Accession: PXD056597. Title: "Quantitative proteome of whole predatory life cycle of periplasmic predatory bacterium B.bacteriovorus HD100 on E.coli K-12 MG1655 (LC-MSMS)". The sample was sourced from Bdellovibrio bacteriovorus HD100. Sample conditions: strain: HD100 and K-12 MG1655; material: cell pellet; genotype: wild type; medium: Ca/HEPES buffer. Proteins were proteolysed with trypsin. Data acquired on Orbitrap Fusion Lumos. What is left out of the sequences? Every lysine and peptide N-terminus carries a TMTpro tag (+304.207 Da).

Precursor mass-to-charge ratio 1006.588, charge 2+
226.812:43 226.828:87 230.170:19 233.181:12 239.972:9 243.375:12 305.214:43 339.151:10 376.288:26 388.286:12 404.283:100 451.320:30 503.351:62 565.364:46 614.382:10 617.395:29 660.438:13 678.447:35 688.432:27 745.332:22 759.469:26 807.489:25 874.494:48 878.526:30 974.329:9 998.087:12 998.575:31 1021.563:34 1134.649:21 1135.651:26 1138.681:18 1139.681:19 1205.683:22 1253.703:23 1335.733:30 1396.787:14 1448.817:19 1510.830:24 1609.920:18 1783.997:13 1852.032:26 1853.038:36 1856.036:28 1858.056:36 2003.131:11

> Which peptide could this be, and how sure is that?
VVNAADFLAELNK 0.99

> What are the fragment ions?
b1 404.28, b2 503.35, b6 874.49, y2 565.36, intact tag 305.21, y3 678.45, b7 1021.56, y5 878.53, y1 451.32, b3 617.40, b4 688.43, b5 759.47, a1 376.29, b8 isotope 1135.65, y4 807.49, y8 1253.70, b9 1205.68, b8 1134.65, y7 isotope 1139.68, y7 1138.68, y3-H2O 660.44

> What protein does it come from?
Cystathionine beta-synthase (Bd3796, Q6MGX3), residues 336 to 348.